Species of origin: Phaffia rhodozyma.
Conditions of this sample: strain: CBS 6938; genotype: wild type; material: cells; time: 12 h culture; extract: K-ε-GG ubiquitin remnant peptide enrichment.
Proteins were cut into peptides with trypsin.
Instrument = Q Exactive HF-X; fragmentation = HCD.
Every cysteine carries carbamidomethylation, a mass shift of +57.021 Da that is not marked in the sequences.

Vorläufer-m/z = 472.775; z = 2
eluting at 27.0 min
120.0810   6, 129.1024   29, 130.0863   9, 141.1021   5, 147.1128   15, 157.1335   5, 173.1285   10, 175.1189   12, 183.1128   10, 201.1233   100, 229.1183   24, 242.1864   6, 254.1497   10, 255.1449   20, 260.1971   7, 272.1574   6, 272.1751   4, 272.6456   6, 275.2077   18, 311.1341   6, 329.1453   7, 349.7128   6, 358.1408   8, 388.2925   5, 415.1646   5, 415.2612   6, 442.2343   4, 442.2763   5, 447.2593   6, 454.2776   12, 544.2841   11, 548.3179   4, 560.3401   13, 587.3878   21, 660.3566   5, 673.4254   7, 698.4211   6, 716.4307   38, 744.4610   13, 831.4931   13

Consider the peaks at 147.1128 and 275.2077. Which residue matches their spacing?
For a gap of 128.0949, the match is lysine (K), with residue mass 128.0950.

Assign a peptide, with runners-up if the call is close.
1) DLEAQIKK (near certain)

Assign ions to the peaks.
129.1024  y1-H2O
130.0863  y1-NH3
147.1128  y1
201.1233  a2
229.1183  b2
242.1864  int IK
275.2077  y2
311.1341  int EAQ-H2O
329.1453  int EAQ
349.7128  y6-H2O++
388.2925  y3
415.2612  y7++
587.3878  y5
698.4211  y6-H2O
716.4307  y6

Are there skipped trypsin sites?
Missed cleavage count: 1; located after K7.

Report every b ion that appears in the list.
b2.

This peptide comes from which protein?
ATP synthase subunit alpha (A0A0F7SX45), residues 525 to 532.